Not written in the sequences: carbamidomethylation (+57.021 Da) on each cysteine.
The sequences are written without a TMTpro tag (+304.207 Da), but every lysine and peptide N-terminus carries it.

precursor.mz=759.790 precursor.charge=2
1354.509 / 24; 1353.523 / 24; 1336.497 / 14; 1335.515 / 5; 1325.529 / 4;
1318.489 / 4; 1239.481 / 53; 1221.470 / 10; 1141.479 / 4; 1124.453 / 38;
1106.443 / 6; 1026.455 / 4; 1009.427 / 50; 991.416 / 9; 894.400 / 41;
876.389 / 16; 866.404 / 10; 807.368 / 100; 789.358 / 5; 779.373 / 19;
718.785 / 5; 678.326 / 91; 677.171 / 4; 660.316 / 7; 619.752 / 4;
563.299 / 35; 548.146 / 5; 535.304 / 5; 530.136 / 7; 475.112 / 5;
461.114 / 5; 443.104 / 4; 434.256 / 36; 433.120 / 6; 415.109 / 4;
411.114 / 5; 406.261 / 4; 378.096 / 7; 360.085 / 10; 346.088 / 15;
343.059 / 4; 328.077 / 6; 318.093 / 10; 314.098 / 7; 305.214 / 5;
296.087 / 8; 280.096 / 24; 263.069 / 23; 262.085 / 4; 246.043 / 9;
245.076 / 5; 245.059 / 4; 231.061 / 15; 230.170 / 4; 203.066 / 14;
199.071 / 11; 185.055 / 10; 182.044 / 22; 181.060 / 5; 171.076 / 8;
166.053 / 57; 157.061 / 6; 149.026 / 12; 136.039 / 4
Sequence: EEDESDDDNM(ox) (firm)
PTMs: oxidation on M10 | Calculated monoisotopic mass: 1517.5636 Da | Share of listed intensity explained: 79% | From protein: Proteasome subunit alpha type-3 (PSMA3, P25788) | Organism: Homo sapiens | Measured neutral mass: 1517.565 Da | Order not shown by the fragments: none
Matched peaks: y1 at 166.053; int SD-H2O at 185.055; int SD at 203.066; int DD at 231.061; int ED at 245.076; y2-H2O at 262.085; y2-NH3 at 263.069; y2 at 280.096; whole tag at 305.214; int SDD at 318.093; int DDD at 346.088; y3-NH3 at 378.096; a1 at 406.261; int SDDD at 433.120; b1 at 434.256; a2 at 535.304; b2 at 563.299; b3-H2O at 660.316; b3 at 678.326; a4 at 779.373; b4-H2O at 789.358; b4 at 807.368; a5 at 866.404; b5-H2O at 876.389; b5 at 894.400; b6-H2O at 991.416; b6 at 1009.427; b7-H2O at 1106.443; b7 at 1124.453; b8-H2O at 1221.470; b8 at 1239.481; a9 at 1325.529; b9-H2O at 1335.515; b9-NH3 at 1336.497; b9 at 1353.523

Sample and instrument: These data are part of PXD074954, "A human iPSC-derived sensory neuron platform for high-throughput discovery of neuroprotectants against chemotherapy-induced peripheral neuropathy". The sample was sourced from Homo sapiens. Experimental condition: run type: fraction series; extract: Fe-NTA phosphopeptide enrichment; fraction: 13. Proteins were cut into peptides with trypsin. The fragmentation method was HCD, and the measurements were made on Orbitrap Ascend.